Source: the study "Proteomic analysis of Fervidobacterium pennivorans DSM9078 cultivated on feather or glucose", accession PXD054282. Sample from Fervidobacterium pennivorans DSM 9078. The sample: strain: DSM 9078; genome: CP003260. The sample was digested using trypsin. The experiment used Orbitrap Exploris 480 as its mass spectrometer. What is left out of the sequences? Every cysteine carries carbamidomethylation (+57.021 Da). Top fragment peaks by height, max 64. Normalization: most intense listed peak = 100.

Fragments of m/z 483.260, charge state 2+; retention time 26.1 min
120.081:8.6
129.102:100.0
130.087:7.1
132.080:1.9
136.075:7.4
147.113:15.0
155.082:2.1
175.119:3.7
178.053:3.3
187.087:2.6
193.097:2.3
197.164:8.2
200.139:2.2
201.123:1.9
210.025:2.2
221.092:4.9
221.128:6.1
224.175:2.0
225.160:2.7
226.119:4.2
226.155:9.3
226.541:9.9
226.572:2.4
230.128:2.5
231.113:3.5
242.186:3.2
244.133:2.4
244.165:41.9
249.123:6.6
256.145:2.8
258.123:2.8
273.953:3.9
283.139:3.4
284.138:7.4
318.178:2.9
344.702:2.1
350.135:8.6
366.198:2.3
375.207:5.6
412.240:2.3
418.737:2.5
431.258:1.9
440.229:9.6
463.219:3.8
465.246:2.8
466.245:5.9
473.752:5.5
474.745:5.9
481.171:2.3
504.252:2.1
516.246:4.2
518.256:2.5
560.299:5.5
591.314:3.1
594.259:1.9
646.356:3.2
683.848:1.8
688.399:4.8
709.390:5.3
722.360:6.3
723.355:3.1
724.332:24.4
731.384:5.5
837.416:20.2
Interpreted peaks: 147.113 = y1 +K, 244.165 = y2 +P, 375.207 = y3 +M, 504.252 = y4 +E, 724.332 = y6 +GY, 837.416 = y7 +L, 242.186 = b2 +KL, 591.314 = b5 +GYE, 722.360 = b6 +M, 129.102 = y1-H2O, 130.087 = y1-NH3, 226.155 = y2-H2O, 224.175 = b2-H2O, 225.160 = b2-NH3, 474.745 = p-NH3²⁺, 350.135 = internal-GYE, 463.219 = internal-LGYE, 481.171 = internal-GYEM, 136.075 = immonium Y
Call: KLGYEMPK
ID confidence: 99%
Also possible: none close
Elemental formula: C44H72N10O12S | Monoisotopic mass: 964.5052 Da | Cleavages seen: 6 of 7 | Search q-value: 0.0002 | Organism: Fervidobacterium pennivorans | Residues the ladder does not order: G3-Y4